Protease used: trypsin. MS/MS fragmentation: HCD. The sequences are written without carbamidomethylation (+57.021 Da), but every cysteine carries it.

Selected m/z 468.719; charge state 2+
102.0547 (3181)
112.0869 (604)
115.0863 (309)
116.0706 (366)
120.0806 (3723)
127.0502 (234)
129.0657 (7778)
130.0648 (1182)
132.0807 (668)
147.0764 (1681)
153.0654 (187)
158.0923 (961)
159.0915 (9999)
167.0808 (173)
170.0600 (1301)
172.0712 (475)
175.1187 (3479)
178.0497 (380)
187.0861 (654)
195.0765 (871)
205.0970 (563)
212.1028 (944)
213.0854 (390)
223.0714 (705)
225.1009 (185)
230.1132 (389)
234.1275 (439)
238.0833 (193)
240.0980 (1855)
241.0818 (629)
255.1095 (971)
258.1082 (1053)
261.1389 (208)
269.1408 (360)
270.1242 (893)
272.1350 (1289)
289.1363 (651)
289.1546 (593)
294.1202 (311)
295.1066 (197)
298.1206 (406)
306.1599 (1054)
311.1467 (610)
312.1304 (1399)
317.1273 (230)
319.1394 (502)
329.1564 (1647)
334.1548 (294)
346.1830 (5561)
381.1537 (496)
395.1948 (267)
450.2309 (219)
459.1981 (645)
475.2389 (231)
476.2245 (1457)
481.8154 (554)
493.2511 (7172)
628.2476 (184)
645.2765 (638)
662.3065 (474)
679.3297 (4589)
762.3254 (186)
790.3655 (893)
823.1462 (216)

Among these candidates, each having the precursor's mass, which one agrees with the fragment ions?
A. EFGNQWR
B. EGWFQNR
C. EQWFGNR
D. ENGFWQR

C

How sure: very likely, 95%
Peak assignments: 175.1187 -> y1, 346.1830 -> y3, 493.2511 -> y4, 679.3297 -> y5, 258.1082 -> b2, 762.3254 -> b6, 158.0923 -> y1-NH3, 272.1350 -> y2-NH3, 329.1564 -> y3-NH3, 475.2389 -> y4-H2O, 476.2245 -> y4-NH3, 662.3065 -> y5-NH3, 790.3655 -> y6-NH3, 240.0980 -> b2-H2O, 241.0818 -> b2-NH3, 102.0547 -> a1, 230.1132 -> a2, 172.0712 -> internal GN, 205.0970 -> internal FG, 306.1599 -> internal WF-CO, 319.1394 -> internal FGN, 334.1548 -> internal WF, 112.0869 -> Imm-R-NH3, 120.0806 -> Imm-F, 159.0915 -> Imm-W